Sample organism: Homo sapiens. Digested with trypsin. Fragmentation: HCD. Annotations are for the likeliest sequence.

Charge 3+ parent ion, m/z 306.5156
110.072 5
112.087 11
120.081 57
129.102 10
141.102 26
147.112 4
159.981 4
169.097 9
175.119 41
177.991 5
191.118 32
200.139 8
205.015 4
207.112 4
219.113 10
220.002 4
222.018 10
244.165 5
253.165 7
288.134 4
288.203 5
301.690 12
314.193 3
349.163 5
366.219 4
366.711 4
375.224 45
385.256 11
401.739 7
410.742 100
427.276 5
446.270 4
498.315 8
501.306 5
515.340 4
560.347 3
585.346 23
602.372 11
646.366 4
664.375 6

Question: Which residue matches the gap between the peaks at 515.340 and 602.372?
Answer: A residue mass of 87.032, that of serine (S), matches the observed gap of 87.032.

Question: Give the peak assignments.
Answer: y1 (175.119) | y4 (515.340) | y5 (602.372) | y5²⁺ (301.690) | y6²⁺ (375.224) | y7²⁺ (410.742) | b2 (169.097) | y2-NH3 (314.193) | y3-NH3 (427.276) | y4-NH3 (498.315) | y5-NH3 (585.346) | y6-H2O²⁺ (366.219) | y6-NH3²⁺ (366.711) | y7-H2O²⁺ (401.739) | a2 (141.102) | internal AF-CO (191.118) | internal AF (219.113) | immonium R-NH3 (112.087) | immonium F (120.081)

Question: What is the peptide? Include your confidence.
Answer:
- PAFSAIRR (prob. 0.99)

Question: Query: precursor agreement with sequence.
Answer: With a calculated m/z of 306.5154, the error comes to +0.7 ppm.

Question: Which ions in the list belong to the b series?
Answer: b2.